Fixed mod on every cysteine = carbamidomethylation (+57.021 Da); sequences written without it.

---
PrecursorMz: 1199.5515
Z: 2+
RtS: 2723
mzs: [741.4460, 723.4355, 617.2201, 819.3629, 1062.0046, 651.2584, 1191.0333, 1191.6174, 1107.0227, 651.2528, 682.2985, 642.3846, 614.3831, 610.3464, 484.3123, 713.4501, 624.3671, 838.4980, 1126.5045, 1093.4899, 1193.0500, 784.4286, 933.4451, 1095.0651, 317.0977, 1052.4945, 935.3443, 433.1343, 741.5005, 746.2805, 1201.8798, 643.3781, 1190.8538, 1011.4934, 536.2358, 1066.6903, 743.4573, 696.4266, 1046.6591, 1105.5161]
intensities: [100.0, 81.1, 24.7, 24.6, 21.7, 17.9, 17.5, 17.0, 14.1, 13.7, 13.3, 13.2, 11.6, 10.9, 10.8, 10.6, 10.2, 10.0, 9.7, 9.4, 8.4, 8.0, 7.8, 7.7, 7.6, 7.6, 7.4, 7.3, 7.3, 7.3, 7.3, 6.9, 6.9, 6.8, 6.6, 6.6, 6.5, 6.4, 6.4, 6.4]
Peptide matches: {"MGSPEDFGNFITAVIHEGSFDK": 0.90}
Mods: none; Elemental formula: C107H156N26O35S; Calculated monoisotopic mass: 2397.0947 Da; Share of listed intensity explained: 24%; Backbone bonds with an ion: 7 of 21; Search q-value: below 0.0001; Neutral mass: 2397.088 Da; Residues the ladder does not order: M1-G2, P4-D6, F7-N9, F10-I15, E17-D21
Fragment annotation:
536.2358	y5-NH3
617.2201	b6
682.2985	y6
746.2805	b7-H2O
819.3629	y7
935.3443	b9
1062.0046	y19++
1105.5161	y20++
1126.5045	b21++
1191.0333	p-NH3++

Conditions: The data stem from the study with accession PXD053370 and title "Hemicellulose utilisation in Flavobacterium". The analysed material came from Flavobacterium sp. F52. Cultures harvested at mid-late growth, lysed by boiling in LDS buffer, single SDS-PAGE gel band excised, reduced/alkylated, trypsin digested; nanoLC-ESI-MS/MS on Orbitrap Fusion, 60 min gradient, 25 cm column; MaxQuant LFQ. Sample details: strain: DSM2064 (UW101); material: whole cells; medium: minimal A medium with glucose. The proteins underwent trypsin digestion. MS instrument: Orbitrap Fusion.